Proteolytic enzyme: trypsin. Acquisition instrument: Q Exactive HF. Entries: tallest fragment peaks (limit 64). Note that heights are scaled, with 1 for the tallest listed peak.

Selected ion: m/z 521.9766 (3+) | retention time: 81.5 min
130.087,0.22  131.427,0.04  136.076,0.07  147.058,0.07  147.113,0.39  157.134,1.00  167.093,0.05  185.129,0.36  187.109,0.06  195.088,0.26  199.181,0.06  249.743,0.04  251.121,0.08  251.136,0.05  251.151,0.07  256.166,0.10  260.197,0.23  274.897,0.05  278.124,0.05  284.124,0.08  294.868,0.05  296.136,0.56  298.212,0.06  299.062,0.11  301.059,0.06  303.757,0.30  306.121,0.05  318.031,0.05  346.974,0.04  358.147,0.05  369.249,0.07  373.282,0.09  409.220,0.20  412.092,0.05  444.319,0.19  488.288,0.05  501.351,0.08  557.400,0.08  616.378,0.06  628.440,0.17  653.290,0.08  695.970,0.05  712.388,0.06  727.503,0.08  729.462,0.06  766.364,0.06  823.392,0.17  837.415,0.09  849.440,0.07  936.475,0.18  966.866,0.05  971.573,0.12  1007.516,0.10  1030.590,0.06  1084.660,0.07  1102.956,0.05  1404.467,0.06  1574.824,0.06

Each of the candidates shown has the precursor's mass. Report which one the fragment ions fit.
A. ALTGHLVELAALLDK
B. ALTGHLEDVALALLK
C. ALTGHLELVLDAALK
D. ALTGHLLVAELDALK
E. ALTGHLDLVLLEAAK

ALTGHLEDVALALLK, listed as B. Per candidate, the matched b and y ions number 4 for A, 13 for B, 6 for C, 5 for D and 4 for E.

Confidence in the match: high
Peak labels: y1-17 = 130.087; y1 = 147.113; a2 = 157.134; GH-28 internal = 167.093; b2 = 185.129; GH internal = 195.088; HL internal = 251.151; ALA internal = 256.166; y2 = 260.197; TGH-18 internal = 278.124; TGH internal = 296.136; LAL internal = 298.212; ALAL internal = 369.249; y3 = 373.282; LTGH internal = 409.220; y4 = 444.319; y5 = 557.400; y6 = 628.440; y7 = 727.503; b8 = 837.415; b9 = 936.475; y9 = 971.573; b10 = 1007.516; y10 = 1084.660